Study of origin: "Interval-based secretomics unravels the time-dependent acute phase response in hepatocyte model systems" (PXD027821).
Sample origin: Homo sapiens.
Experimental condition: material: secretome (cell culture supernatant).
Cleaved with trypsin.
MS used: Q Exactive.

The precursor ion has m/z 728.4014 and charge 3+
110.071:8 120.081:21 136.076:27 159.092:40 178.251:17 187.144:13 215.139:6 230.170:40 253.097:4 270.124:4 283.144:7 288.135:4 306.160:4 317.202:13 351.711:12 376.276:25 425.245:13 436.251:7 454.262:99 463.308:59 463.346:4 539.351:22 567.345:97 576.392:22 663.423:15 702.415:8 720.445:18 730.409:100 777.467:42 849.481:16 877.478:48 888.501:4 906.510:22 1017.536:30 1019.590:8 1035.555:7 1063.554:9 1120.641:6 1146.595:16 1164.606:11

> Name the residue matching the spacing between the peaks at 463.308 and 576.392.
They sit 113.084 apart, and that matches leucine or isoleucine (L/I) (residue mass 113.084).

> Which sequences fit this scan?
[TMT6plex]-SHIYFWTLEGGSLSK[TMT6plex] (99%)

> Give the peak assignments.
y1 376.276, y2 463.308, y3 576.392, y4 663.423, y5 720.445, y6 777.467, y7 906.510, y8 1019.590, y9 1120.641, b1 317.202, b2 454.262, b3 567.345, b4 730.409, b5 877.478, b6 1063.554, b7 1164.606, y7-H2O 888.501, b2-H2O 436.251, b7-H2O 1146.595, a3 539.351, a4 702.415, a5 849.481, a6 1035.555, int. TL-CO 187.144, int. TL 215.139, int. WT-H2O 270.124, int. WT 288.135, H immonium 110.071, F immonium 120.081, Y immonium 136.076, W immonium 159.092, intact tag 230.170

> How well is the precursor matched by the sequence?
The deviation from the calculated m/z of 728.4016 is -0.2 ppm.

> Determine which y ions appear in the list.
y1, y2, y3, y4, y5, y6, y7, y8 and y9.

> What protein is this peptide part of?
Echinoderm microtubule-associated protein-like 2 (EML2, O95834), residues 227 to 241.